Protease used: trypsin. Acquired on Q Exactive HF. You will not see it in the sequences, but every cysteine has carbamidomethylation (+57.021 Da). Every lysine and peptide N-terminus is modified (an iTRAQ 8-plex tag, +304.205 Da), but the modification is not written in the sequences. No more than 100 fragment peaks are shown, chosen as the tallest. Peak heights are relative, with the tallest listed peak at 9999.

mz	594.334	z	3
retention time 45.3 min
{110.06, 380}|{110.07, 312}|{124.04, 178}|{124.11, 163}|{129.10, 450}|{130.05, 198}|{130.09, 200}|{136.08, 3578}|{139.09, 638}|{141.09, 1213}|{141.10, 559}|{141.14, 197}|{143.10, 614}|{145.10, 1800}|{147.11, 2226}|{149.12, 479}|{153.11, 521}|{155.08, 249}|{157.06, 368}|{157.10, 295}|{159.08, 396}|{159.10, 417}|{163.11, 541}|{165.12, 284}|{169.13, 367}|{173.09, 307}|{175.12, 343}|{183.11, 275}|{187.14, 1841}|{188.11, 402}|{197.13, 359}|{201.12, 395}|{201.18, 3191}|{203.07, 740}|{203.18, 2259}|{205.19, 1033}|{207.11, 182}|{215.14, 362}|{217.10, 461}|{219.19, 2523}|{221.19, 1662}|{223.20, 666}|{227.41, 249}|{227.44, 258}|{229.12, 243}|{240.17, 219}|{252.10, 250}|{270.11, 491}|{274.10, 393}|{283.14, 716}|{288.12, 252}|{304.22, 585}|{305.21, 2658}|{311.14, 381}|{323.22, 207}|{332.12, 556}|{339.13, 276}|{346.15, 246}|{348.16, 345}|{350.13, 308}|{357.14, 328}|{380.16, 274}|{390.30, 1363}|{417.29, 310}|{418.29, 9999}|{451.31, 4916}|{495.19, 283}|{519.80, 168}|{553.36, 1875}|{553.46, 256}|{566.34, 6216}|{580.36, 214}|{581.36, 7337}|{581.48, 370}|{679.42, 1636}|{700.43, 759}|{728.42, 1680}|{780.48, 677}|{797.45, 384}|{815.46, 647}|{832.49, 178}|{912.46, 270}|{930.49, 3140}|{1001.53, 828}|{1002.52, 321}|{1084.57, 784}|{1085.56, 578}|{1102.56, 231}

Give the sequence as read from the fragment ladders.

The precursor appears at m/z 594.334 with charge 3+; its neutral mass is 1779.980 Da.

The y-ion series, read from the C-terminus, with a start of 19.018 (water plus a proton):
y1 451.31: +432.29 = K(+304.21)
y2 566.34: +115.03 = D
y3 679.42: +113.08 = L/I
y4 780.48: +101.06 = T
From the last y ion up to MH+: 1000.51 = a gap that this step does not resolve

The b series goes from the N-terminus, and its starting value is a proton (1.007):
b1 418.29: +417.28 = L/I with the terminal +304.21
b2 581.36: +163.07 = Y
b3 728.42: +147.06 = F
b4 815.46: +87.04 = S
b5 930.49: +115.03 = D
b6 1001.53: +71.04 = A

The spectrum matches LYFSDATLDK, whose calculated mass is 1779.987 Da. The masses do not tell L from I, so that choice is not read from the ladders.

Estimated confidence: very high
Explained peaks:
m/z 136.08: immonium Y
m/z 155.08: int. AT-H2O
m/z 173.09: int. AT
m/z 201.12: int. LD-CO
m/z 203.07: int. SD
m/z 229.12: int. LD
m/z 274.10: int. SDA
m/z 305.21: intact tag
m/z 332.12: int. FSD-H2O
m/z 350.13: int. FSD
m/z 390.30: a1
m/z 418.29: b1
m/z 451.31: y1
m/z 553.36: a2
m/z 566.34: y2
m/z 581.36: b2
m/z 679.42: y3
m/z 700.43: a3
m/z 728.42: b3
m/z 780.48: y4
m/z 797.45: b4-H2O
m/z 815.46: b4
m/z 912.46: b5-H2O
m/z 930.49: b5
m/z 1001.53: b6
m/z 1084.57: b7-H2O
m/z 1102.56: b7